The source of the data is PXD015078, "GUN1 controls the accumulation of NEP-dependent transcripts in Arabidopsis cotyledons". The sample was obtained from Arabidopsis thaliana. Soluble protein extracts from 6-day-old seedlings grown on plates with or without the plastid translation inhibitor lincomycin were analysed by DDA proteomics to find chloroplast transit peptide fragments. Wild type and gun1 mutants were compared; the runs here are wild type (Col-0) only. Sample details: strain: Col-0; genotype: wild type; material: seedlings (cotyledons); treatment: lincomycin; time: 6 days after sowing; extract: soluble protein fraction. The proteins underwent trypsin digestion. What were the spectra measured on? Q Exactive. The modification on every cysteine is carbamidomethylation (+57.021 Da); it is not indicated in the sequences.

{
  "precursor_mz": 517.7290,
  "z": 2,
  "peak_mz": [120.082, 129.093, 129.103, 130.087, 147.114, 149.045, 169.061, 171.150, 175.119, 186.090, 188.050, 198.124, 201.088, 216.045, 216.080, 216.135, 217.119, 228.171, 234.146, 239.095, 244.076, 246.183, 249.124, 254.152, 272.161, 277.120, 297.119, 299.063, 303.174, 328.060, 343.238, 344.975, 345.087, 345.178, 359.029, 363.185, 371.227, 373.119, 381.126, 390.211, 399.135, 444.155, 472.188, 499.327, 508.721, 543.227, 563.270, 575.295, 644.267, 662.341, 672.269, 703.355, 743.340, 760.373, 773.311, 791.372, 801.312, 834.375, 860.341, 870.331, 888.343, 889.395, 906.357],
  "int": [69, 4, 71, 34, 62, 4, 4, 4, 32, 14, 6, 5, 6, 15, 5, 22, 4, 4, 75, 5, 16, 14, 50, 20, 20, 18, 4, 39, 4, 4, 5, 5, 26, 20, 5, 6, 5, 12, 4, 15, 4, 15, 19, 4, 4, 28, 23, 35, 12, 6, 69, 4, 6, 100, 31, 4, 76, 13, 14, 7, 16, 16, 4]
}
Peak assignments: -
Leading candidate: no peptide assigned
Observed mass: 1033.443 Da